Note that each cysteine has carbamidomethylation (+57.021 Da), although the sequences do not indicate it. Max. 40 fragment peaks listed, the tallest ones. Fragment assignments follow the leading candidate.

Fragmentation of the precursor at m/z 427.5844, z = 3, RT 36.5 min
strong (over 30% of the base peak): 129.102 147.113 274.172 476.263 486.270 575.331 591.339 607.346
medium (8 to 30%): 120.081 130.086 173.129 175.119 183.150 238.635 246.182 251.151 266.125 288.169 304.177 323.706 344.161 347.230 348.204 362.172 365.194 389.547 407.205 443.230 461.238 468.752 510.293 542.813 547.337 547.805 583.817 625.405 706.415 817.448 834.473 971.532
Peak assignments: 147.113: y(1) +K, 246.182: y(2) +V, 347.230: y(3) +T, 510.293: y(4) +Y, 607.346: y(5) +P, 304.177: y(5)^2+, 706.415: y(6) +V, 834.473: y(7) +Q, 971.532: y(8) +H, 486.270: y(8)^2+, 542.813: y(9)^2+ +L, 591.339: y(10)^2+ +P, 575.331: b(5), 288.169: b(5)^2+, 129.102: y(1)-H2O, 130.086: y(1)-NH3, 817.448: y(7)-NH3, 547.337: a(5), 251.151: int. LH, 266.125: int. HQ, 344.161: int. PYT-H2O, 348.204: int. PLH, 362.172: int. PYT, 365.194: int. HQV, 461.238: int. VPYT, 476.263: int. PLHQ
Peptide call: VPLHQVPYTVK
Confidence in the match: firm, 99%
Calculated monoisotopic mass: 1279.7289 Da; Error: +2.0 ppm; Explained intensity: 77%; Bonds covered: 10 of 10; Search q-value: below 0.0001

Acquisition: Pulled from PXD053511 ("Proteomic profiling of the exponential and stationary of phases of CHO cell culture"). Taxon: Cricetulus griseus. Experimental condition: strain: CHO-K1GS (non-antibody producing); material: cell pellet; medium: CD FortiCHO with 4 mM L-glutamine; treatment: cycloheximide before harvest; dose: 100 µg/ml for 5 min; time: 96 h (exponential phase). Peptides were generated by digestion with trypsin. MS instrument: Orbitrap Eclipse | fragmentation: HCD.